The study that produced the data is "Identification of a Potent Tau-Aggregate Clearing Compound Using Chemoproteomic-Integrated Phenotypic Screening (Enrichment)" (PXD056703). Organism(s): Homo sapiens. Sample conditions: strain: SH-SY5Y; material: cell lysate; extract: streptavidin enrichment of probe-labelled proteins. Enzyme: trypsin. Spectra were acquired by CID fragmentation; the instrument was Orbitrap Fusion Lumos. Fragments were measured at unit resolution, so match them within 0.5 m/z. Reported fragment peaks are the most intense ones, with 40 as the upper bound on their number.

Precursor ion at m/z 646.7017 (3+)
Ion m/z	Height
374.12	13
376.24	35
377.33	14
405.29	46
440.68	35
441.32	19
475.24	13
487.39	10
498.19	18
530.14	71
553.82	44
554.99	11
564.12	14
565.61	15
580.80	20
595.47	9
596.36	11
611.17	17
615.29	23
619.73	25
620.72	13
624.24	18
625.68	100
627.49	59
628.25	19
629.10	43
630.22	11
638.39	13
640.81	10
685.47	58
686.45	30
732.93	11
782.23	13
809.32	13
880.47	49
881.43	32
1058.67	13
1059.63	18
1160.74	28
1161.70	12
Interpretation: [TMT6plex]-SVAHGQAPEM[Oxidation]PLVK[TMT6plex]
Confidence: very high
Alternative assignments: -
Modifications: a TMT 6/10/11-plex tag on the N-terminus, oxidation on M10 and a TMT 6/10/11-plex tag on K14 | Matched intensity: 60% | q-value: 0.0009 | From protein: Lysine-rich nucleolar protein 1 (KNOP1, Q1ED39) | Species: Homo sapiens | Neutral mass: 1937.083 Da
What each peak is:
- y1, 376.24
- b6++, 405.29
- b7++, 440.68
- y2, 475.24
- b3, 487.39
- y7++, 530.14
- b9++, 553.82
- y8++, 565.61
- a4, 596.36
- b4, 624.24
- b10++, 627.49
- y9++, 629.10
- precursor-H2O+++, 640.81
- y4, 685.47
- y4 isotope, 686.45
- b13++, 782.23
- b6, 809.32
- b7, 880.47
- b7 isotope, 881.43
- y7, 1058.67